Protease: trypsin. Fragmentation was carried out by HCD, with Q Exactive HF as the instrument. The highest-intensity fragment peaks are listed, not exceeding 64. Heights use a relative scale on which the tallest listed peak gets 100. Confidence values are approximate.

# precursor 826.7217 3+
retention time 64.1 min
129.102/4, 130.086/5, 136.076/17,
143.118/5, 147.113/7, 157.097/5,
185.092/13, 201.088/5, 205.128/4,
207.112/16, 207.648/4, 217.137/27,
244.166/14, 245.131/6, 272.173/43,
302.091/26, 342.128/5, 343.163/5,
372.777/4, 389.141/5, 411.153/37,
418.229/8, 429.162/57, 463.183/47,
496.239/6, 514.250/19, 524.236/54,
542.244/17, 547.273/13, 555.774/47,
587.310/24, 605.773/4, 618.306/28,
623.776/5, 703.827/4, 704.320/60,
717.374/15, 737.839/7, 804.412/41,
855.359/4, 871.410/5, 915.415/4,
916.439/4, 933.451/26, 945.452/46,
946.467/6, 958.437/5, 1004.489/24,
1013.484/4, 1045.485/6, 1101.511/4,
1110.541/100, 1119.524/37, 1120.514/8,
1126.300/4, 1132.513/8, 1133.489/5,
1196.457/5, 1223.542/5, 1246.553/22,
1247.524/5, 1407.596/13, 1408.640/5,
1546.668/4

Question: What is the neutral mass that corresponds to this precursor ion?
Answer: 2477.143 Da; that is (m/z − 1.00728) times 3.

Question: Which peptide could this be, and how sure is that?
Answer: LDLREDESSSGGLDAESVAESSPK
Confidence: 99%

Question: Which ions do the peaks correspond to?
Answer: y8 (804.412) | y11 (1119.524) | y6 (618.306) | y9 (933.451) | y10 (1004.489) | b12 (1246.553) | y7 (717.374) | y2 (244.166) | y5 (547.273) | y4 (418.229) | b10 (1132.513) | b14²⁺ (737.839) | y1 (147.113) | b9 (1045.485) | y1-NH3 (130.086) | b12²⁺ (623.776) | internal GGLD (343.163) | b8 (958.437) | b7 (871.410) | y3-H2O²⁺ (157.097) | y11-H2O (1101.511) | y1-H2O (129.102) | y9-NH3 (916.439)